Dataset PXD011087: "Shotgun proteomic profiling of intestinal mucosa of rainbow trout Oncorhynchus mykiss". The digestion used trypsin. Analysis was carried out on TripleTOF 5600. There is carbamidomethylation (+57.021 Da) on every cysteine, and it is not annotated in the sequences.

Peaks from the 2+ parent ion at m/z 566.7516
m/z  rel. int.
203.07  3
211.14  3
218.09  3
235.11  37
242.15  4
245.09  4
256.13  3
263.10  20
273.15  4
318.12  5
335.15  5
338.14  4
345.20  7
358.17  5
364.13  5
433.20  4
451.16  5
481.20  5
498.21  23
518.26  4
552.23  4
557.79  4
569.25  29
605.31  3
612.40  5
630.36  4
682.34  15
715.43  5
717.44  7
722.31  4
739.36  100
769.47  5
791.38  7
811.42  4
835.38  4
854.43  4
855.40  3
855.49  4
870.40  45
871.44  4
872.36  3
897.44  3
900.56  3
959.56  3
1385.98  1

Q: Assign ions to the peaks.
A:
- y2 +CR, 335.15
- y3 +Y, 498.21
- y4 +A, 569.25
- y5 +L, 682.34
- y6 +G, 739.36
- y7 +M, 870.40
- b2 +DF, 263.10
- b4 +MG, 451.16
- y2-NH3, 318.12
- y3-NH3, 481.20
- b2-H2O, 245.09
- a2, 235.11
- int GLA, 242.15

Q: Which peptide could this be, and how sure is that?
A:
- DFMGLAYCR (99%)

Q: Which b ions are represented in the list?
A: b2 and b4.

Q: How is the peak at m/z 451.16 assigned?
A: mz=451.16; ion=b4; description=the first 4 residues (DFMG), charge 1+

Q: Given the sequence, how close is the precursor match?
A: The calculated m/z is 566.7493, so the error is +4.0 ppm.

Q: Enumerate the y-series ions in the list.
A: y2, y3, y4, y5, y6 and y7.